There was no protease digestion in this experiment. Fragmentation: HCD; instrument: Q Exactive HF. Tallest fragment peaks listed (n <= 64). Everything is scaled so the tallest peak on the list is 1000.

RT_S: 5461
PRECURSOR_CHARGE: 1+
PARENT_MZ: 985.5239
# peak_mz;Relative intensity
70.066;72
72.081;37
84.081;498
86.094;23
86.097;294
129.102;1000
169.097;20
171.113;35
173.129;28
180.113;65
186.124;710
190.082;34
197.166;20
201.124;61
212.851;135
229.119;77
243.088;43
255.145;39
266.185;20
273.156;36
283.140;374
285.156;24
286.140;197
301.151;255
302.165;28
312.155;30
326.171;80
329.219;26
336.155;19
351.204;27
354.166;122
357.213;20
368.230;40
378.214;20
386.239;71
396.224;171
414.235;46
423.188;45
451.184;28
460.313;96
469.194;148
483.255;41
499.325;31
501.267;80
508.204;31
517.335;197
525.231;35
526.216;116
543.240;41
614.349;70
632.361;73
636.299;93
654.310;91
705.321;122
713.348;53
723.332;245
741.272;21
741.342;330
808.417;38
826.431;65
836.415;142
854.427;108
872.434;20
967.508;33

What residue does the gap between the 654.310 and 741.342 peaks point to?
That is a gap of 87.032, so it matches serine (S) (residue mass 87.032).

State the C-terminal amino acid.
L/I = leucine or isoleucine.

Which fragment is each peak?
460.313 → y4
517.335 → y5
632.361 → y6
354.166 → b3
469.194 → b4
526.216 → b5
654.310 → b6
741.342 → b7
854.427 → b8
499.325 → y5-H2O
614.349 → y6-H2O
451.184 → b4-H2O
508.204 → b5-H2O
636.299 → b6-H2O
723.332 → b7-H2O
836.415 → b8-H2O
326.171 → a3
713.348 → a7
826.431 → a8
967.508 → parent-H2O
255.145 → internal GKS-H2O
273.156 → internal GKS
286.140 → internal IDG
301.151 → internal DGK
329.219 → internal KSL
386.239 → internal GKSL
414.235 → internal IDGK
84.081 → imm K-NH3
86.097 → imm L/I

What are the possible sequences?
{"(pyro)-QEIDGKSLL": "99%"}

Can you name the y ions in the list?
y4, y5 and y6.

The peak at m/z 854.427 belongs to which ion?
The ion observed at m/z 854.427 is b8. It represents the first 8 residues (QEIDGKSL), charge 1+.